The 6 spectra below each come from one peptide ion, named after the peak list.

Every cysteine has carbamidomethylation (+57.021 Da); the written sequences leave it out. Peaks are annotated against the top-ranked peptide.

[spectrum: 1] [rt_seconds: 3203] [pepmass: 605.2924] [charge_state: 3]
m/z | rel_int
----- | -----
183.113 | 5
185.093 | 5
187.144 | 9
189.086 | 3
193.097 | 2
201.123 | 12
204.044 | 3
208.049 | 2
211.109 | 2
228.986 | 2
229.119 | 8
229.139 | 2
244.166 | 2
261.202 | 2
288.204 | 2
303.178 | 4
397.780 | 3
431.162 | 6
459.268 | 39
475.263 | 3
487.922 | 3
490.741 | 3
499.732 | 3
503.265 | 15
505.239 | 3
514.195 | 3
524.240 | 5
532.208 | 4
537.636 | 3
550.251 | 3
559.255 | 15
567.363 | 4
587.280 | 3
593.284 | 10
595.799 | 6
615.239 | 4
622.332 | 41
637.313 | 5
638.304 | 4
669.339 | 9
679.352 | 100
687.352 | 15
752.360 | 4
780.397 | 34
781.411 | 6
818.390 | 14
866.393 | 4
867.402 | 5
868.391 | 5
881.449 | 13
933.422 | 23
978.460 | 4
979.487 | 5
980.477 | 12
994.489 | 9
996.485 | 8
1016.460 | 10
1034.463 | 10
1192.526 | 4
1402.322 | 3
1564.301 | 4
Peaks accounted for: y6 at 679.352; y5 at 622.332; y4 at 459.268; y7 at 780.397; b8 at 933.422; b4 at 503.265; b10-18^2+ at 559.255; b6 at 687.352; b7 at 818.390; y8 at 881.449; b9 at 1034.463; b9-18 at 1016.460; b6-18 at 669.339; y9 at 996.485; internal PSMD at 431.162; internal PS at 185.093; b11 at 1192.526; internal PSMDT at 532.208; y9-18 at 978.460; y2 at 288.204; b3-17^2+ at 193.097
Interpretation: KLCTPSMDTTGYGNLR (confident)
Modified residues: only the fixed ones
Calculated mass: 1812.8499 Da

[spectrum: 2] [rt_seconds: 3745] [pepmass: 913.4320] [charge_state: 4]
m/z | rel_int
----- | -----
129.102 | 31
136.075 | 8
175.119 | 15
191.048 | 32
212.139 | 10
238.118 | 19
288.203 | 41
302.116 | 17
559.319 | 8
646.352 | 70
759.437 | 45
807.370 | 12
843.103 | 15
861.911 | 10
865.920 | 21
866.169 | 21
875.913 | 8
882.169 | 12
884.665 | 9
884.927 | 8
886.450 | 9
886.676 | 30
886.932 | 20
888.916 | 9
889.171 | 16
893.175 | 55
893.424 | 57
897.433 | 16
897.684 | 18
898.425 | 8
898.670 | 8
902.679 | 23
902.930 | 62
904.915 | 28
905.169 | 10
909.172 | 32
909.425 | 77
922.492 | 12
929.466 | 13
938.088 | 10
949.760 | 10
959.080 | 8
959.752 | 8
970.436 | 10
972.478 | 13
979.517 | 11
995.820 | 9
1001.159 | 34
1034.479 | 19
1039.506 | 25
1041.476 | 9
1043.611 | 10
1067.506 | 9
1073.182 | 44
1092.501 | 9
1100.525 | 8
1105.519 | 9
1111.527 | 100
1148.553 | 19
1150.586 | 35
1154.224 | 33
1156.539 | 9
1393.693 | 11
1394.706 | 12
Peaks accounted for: y29^3+ at 1111.527; parent-17^4+ isotope at 909.425; y6 at 646.352; y7 at 759.437; y28^3+ at 1073.182; y2 at 288.203; y11 at 1150.586; y26^3+ at 1001.159; y30^3+ at 1154.224; parent-17^4+ at 909.172; b1 at 191.048; y27^3+ at 1039.506; y30^4+ isotope at 866.169; y30^4+ at 865.920; parent-64^4+ isotope at 897.684; b2-17 at 302.116; parent-64^4+ at 897.433; y22^3+ at 843.103; y1 at 175.119; y13 isotope at 1394.706; y8 at 922.492; y9 at 979.517; y13 at 1393.693; y5 at 559.319; imm Y at 136.075
Interpretation: (+43.01)-M(+15.99)KDTDSEEEIREAFRVFDKDGNGYISAAELR (confident)
Modified residues: carbamylation on the N-terminus and oxidation on M1
Calculated mass: 3649.6955 Da

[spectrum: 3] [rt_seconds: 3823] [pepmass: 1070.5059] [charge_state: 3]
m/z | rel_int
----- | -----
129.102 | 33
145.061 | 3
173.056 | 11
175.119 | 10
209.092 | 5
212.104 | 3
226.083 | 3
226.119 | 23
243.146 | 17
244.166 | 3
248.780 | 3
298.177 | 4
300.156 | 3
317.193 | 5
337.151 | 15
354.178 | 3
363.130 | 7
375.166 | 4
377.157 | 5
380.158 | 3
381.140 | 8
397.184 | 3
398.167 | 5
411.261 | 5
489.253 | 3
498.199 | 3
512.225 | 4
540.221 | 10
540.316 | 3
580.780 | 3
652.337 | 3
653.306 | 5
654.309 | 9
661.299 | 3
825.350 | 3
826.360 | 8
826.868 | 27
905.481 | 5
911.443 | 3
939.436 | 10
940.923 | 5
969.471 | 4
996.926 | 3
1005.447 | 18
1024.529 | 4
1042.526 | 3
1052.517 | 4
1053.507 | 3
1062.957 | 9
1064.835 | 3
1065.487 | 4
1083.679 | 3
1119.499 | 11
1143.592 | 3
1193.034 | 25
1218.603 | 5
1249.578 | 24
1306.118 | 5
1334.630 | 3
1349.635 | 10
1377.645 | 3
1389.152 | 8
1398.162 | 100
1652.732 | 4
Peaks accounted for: y25^2+ at 1398.162; y15^2+ at 826.868; y21^2+ at 1193.034; y22^2+ at 1249.578; y18^2+ at 1005.447; internal NK at 243.146; b1 at 173.056; y20^2+ at 1119.499; y24^2+ at 1349.635; y1 at 175.119; y19^2+ at 1062.957; y25-18^2+ at 1389.152; internal PSII at 411.261; y17^2+ at 940.923; y23^2+ at 1306.118; y3 at 317.193; b3-17 at 398.167; y15 at 1652.732; internal PSI at 298.177; parent-17^3+ at 1064.835; a1 at 145.061; y18-17^2+ at 996.926; b3-18 at 397.184
Interpretation: (+43.01)-ENKPSIIFIDEIDSLCGSRSENESEAAR (fairly confident)
Modified residues: carbamylation on the N-terminus
Calculated mass: 3208.4942 Da

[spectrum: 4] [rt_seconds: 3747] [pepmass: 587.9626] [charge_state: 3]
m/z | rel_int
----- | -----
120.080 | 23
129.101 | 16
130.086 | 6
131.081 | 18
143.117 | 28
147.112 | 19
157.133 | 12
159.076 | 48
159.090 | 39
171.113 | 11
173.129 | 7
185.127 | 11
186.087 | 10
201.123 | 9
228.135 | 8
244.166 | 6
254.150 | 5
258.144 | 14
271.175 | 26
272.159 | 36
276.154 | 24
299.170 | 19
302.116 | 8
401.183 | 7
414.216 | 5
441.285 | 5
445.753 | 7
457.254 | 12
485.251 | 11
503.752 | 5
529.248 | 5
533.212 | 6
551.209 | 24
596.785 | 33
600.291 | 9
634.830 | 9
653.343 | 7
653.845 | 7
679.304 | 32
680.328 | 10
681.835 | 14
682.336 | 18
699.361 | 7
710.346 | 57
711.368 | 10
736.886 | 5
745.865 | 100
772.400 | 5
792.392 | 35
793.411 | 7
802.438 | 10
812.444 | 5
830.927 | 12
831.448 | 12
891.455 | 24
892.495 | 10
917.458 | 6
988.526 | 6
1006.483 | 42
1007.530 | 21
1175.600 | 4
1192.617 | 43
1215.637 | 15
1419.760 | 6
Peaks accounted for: y13^2+ at 745.865; y12^2+ at 710.346; b2 at 159.076; y8 at 1006.483; imm W at 159.090; b3 at 272.159; y6 at 792.392; y9^2+ at 596.785; y5 at 679.304; internal GI-28 at 143.117; y7 at 891.455; y2 at 276.154; y4 at 551.209; y1 at 147.112; internal GIAG at 299.170; a2 at 131.081; y11^2+ isotope at 682.336; y1-18 at 129.101; y2-18 at 258.144; y11^2+ at 681.835; internal IA-28 at 157.133; internal GI at 171.113; internal IA at 185.127; internal AGG at 186.087; internal GGL at 228.135; internal WDV at 401.183; y1-17 at 130.086; a3 at 244.166; b3-18 at 254.150
Interpretation: TGIAGGLWDVLKCDEK (confident)
Modified residues: only the fixed ones
Calculated mass: 1760.8767 Da

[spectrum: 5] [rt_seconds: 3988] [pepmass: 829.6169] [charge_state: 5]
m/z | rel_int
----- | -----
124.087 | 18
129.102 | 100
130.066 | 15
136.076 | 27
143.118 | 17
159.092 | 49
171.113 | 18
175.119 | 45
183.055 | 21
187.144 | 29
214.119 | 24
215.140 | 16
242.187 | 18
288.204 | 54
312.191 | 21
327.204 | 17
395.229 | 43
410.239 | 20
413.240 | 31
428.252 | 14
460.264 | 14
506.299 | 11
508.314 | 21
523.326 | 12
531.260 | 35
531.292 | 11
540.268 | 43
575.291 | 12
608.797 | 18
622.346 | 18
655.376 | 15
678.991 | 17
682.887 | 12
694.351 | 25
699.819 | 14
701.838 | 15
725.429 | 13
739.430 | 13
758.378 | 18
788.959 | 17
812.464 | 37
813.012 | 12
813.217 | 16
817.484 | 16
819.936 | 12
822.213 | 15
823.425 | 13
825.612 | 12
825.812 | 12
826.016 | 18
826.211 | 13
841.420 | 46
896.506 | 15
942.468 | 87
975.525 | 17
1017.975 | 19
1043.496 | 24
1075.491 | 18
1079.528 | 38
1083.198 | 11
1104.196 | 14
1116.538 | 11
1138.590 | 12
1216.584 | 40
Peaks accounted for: y7 at 942.468; y2 at 288.204; imm W at 159.092; y6 at 841.420; y1 at 175.119; y8^2+ at 540.268; y9 at 1216.584; y8 at 1079.528; y8-18^2+ at 531.260; internal LT-28 at 187.144; imm Y at 136.076; y5 at 694.351; b2 at 214.119; b4-18 at 410.239; internal LK at 242.187; internal GI at 171.113; y9^2+ at 608.797; y11^2+ at 758.378; parent-18^5+ at 826.016; internal GI-28 at 143.118; b3 at 327.204; internal LT at 215.140; y10^2+ at 701.838; b4 at 428.252; parent-17^5+ at 826.211; b5-18 at 523.326; y4 at 531.292; internal TLKY at 506.299
Interpretation: (+43.01)-GILTLKYPMEHGIITNWDDMEKIWHHTFYNELR (fairly confident)
Modified residues: carbamylation on the N-terminus
Calculated mass: 4143.0135 Da

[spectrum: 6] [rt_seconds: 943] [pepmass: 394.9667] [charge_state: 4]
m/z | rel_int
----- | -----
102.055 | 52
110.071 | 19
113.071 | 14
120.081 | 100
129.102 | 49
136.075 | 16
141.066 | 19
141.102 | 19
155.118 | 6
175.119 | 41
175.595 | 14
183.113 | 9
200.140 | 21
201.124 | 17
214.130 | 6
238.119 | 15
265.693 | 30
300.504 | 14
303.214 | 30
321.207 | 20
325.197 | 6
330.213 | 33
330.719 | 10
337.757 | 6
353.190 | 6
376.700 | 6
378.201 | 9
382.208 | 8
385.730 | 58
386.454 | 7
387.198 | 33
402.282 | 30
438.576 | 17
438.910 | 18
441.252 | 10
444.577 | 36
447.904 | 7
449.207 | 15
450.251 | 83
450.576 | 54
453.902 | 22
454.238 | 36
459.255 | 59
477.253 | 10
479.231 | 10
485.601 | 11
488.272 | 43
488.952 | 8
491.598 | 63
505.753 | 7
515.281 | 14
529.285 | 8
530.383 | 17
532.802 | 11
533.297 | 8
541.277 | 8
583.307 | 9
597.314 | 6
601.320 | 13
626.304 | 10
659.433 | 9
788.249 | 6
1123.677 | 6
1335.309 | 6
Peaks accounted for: imm F at 120.081; y7-18^2+ at 450.251; y7^2+ at 459.255; y6-18^2+ at 385.730; y10^3+ at 450.576; imm E at 102.055; y11^3+ at 488.272; y1 at 175.119; y5^2+ at 330.213; y4^2+ at 265.693; y2 at 303.214; y3 at 402.282; a2 at 200.140; y5-18^2+ at 321.207; y4 at 530.383; y9^2+ at 597.314
Interpretation: NIREFEEEKVKR (confident)
Modified residues: none
Calculated mass: 1575.8369 Da

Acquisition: The sample material stems from Homo sapiens. The protein sample was treated with trypsin for digestion. Fragmentation: HCD.